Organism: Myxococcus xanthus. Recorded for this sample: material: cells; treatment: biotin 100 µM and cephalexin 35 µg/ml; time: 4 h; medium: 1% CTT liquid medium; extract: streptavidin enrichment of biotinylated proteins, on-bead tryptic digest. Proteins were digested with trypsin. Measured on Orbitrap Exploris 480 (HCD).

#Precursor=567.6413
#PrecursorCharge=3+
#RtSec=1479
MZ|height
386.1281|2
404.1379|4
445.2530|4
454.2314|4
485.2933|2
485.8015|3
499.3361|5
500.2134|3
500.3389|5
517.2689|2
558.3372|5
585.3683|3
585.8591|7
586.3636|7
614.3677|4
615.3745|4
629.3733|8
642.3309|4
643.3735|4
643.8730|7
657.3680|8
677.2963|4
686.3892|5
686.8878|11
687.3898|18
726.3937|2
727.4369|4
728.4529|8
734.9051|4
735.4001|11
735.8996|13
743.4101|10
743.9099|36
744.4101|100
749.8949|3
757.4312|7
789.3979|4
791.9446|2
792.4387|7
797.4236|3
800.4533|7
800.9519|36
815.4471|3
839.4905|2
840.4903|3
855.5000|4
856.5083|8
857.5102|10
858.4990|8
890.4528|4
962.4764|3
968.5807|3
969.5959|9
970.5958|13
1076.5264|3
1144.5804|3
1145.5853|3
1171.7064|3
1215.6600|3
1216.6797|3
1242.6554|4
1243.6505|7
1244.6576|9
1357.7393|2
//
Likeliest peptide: RLSATQWTQAIQAAR
Match probability: 90%
PTMs: none
Elemental formula: C73H121N25O22
Calculated monoisotopic mass: 1699.9118 Da
Error: -5.7 ppm
Matched intensity: 6%
Backbone bonds with an ion: 5 of 14
Neutral mass: 1699.902 Da
Ion assignments:
445.2530  y4
558.3372  y5
629.3733  y6
657.3680  b6
757.4312  y7